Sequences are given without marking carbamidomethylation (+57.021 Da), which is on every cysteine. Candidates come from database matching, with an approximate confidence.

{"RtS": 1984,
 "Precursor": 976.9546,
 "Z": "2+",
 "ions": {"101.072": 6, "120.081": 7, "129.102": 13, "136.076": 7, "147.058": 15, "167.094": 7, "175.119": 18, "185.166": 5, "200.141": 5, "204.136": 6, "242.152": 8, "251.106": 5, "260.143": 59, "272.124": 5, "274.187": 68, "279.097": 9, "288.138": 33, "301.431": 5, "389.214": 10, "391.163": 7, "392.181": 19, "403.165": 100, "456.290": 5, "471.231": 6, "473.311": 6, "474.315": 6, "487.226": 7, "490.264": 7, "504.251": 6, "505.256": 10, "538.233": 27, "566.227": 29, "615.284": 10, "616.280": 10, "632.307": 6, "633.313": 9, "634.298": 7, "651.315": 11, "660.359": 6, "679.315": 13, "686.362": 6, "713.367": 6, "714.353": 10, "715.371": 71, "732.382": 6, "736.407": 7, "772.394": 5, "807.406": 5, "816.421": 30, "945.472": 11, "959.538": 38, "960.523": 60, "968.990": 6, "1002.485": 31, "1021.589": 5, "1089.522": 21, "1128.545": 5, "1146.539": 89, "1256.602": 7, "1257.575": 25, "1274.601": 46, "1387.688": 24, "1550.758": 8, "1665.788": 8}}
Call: (+43.01)-MLDYLQGSGETPQTDVR (85%); alternatively something unlisted (15%)
Modified residues: carbamylation on the N-terminus
Formula: C81H129N23O31S
Theoretical neutral mass: 1951.8946 Da
Explained intensity: 72%
Backbone bonds with an ion: 14 of 16
Observed mass: 1951.895 Da
Residues the ladder does not order: M1-L2, P12-Q13
Interpreted peaks: 101.072 imm. Q, 136.076 imm. Y, 147.058 a1, 175.119 y1, 242.152 LQ internal, 260.143 a2, 274.187 y2, 279.097 DY internal, 288.138 b2, 389.214 y3, 392.181 LDY internal, 403.165 b3, 490.264 y4, 538.233 a4, 566.227 b4, 651.315 a5, 679.315 b5, 715.371 y6, 816.421 y7, 945.472 y8, 1002.485 y9, 1089.522 y10, 1128.545 y11-H2O, 1146.539 y11, 1256.602 y12-H2O, 1257.575 y12-NH3, 1274.601 y12, 1387.688 y13, 1550.758 y14, 1665.788 y15

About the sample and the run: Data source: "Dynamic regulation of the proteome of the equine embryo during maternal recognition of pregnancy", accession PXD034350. Taxon: Equus caballus. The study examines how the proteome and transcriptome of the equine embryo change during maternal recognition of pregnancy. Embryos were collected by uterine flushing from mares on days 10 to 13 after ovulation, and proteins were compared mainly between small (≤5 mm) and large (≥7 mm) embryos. Digestion: trypsin. How were the spectra acquired? On Q Exactive HF, using HCD.